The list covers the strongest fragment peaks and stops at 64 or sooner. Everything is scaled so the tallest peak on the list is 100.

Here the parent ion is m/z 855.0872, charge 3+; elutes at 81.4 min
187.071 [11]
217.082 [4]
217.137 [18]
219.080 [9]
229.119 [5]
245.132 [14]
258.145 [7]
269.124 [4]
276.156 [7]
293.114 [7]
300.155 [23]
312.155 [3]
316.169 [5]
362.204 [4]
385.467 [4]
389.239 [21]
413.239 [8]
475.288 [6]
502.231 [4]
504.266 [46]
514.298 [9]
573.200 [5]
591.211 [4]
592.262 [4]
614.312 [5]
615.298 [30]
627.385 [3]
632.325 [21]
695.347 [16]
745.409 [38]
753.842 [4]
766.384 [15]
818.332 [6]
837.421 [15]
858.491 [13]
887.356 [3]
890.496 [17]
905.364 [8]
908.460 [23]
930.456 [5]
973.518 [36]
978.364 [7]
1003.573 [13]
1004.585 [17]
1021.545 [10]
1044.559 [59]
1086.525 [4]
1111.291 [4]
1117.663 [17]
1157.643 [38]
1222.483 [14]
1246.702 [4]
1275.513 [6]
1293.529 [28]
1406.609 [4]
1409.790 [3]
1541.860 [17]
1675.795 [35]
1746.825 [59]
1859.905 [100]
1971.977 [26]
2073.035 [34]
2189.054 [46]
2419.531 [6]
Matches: {"IMAADSNDSTTDAILADIIQN[+0.9840]LEK": 0.99}
Precursor error: +1.0 ppm
Bond coverage: 16 of 23
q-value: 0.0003
Order not shown by the fragments: I1-M2, A4-D5, S6-D8, T10-D12, E23-K24
Peaks accounted for:
ion	m/z
y2	276.156
y3	389.239
y4	504.266
y5	632.325
y6	745.409
y7	858.491
y8	973.518
y9	1044.559
y10	1157.643
b2	245.132
b3	316.169
b5	502.231
b8	818.332
b9	905.364
b12	1222.483
b13	1293.529
b14	1406.609
y2-18	258.145
y5-18	614.312
y5-17	615.298
b9-18	887.356
b13-18	1275.513
a2	217.137
AD internal	187.071
TD internal	217.082
DI internal	229.119
DAI internal	300.155
DAIL internal	413.239

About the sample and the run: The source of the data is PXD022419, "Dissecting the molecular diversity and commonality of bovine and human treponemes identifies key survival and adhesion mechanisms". The sample: organism: Treponema phagedenis; material: cell pellet. The sample was digested using trypsin. Mass spectrometer: Q Exactive.